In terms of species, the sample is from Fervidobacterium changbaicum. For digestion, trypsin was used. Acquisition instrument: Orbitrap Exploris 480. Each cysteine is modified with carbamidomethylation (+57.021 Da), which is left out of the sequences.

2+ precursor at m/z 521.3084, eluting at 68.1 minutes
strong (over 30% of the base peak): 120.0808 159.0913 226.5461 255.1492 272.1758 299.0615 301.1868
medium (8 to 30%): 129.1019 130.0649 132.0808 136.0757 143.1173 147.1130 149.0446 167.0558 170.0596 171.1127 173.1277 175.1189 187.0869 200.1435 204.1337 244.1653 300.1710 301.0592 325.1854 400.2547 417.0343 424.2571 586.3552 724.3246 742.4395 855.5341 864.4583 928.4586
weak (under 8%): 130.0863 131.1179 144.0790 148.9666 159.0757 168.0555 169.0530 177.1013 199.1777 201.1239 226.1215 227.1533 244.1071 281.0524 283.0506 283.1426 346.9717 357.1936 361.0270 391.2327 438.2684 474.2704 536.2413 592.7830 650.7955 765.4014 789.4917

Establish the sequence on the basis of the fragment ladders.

Precursor m/z = 521.3084, charge = 2+, neutral mass = 1040.602 Da.

For the y series, read from the C-terminus and start from water plus a proton (19.018):
y1 147.1130: +128.0952 = K
y2 204.1337: +57.0207 = G
y3 301.1868: +97.0531 = P
y4 400.2547: +99.0679 = V
y6 586.3552: +186.1005 = a gap consistent with S + V
y? 742.4395: +156.0843 = a gap consistent with R, or G + V
y? 855.5341: +113.0946 = L/I
Step from the last y ion to MH+: 186.08 = W

For the b series, read from the N-terminus and start from a proton (1.007):
b2 300.1710: +299.1637 = a gap consistent with L/I + W
b3 357.1936: +57.0226 = G

The complement of y 586.3552 lies 99.07 from b 357.1936: V

From these steps alone: WLGV[gap 186.1005]VPGK. Mass does not tell L from I, so L stands for either.

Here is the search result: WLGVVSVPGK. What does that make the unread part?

Gap 186.1005 -> VS (186.100)
The peptide's calculated mass is 1040.602 Da.

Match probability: 99%
What each peak is:
y1-H2O 129.1019
y1-NH3 130.0863
y1 147.1130
Imm-W 159.0913
y2 204.1337
a2 272.1758
b2 300.1710
y3 301.1868
b3 357.1936
y4 400.2547
y6 586.3552
y8 742.4395
y9 855.5341